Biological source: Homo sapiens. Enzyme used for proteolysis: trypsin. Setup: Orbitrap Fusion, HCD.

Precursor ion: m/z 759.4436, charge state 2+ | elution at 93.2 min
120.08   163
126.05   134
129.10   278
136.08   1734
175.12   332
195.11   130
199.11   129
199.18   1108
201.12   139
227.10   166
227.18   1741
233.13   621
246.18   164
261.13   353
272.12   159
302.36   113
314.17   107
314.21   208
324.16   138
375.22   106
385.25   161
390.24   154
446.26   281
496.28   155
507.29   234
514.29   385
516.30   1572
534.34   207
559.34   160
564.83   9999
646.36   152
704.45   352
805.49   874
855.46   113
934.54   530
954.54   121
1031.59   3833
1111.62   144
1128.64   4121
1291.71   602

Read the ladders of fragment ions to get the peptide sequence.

The 2+ precursor ion, m/z 759.4436, has neutral mass 1516.873 Da.

y-ion series, C-terminus onward, starting at 19.018 (water plus a proton):
y1 175.12: +156.10 = R
y? 534.34: +359.22 = an unassigned stretch
y? 704.45: +170.11 = a gap that may be A + V, or G + L/I (this step gives no order)
y? 805.49: +101.04 = T
y? 934.54: +129.05 = E
y? 1031.59: +97.05 = P
y? 1128.64: +97.05 = P
y? 1291.71: +163.07 = Y
From the end of the y ladder to the whole peptide (MH+): 226.17 = a mass that would fit L/I + L/I

b series | from N-terminus | start H+ (1.007):
b2 227.18: +226.17 = a mass that would fit L/I + L/I
b3 390.24: +163.06 = Y

So far the sequence reads [226.17 Da]YPPET[170.11 Da][359.22 Da]R, with masses in place of the unread parts.

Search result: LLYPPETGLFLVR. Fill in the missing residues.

The gap of 226.17 is LL, calculated 226.168.
The gap of 170.11 is GL, calculated 170.106.
The gap of 359.22 is FLV, calculated 359.221.
The peptide's calculated mass is 1516.865 Da.

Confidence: 0.99
Peak labels: 175.12 [y1+]; 534.34 [y4+]; 704.45 [y6+]; 805.49 [y7+]; 934.54 [y8+]; 1031.59 [y9+]; 516.30 [y9++]; 1128.64 [y10+]; 564.83 [y10++]; 1291.71 [y11+]; 646.36 [y11++]; 227.18 [b2+]; 390.24 [b3+]; 507.29 [y9-H2O++]; 1111.62 [y10-NH3+]; 199.18 [a2+]; 195.11 [int PP]; 199.11 [int PE-CO]; 227.10 [int PE]; 233.13 [int YP-CO]; 261.13 [int YP]; 324.16 [int PPE]; 120.08 [imm. F]; 136.08 [imm. Y]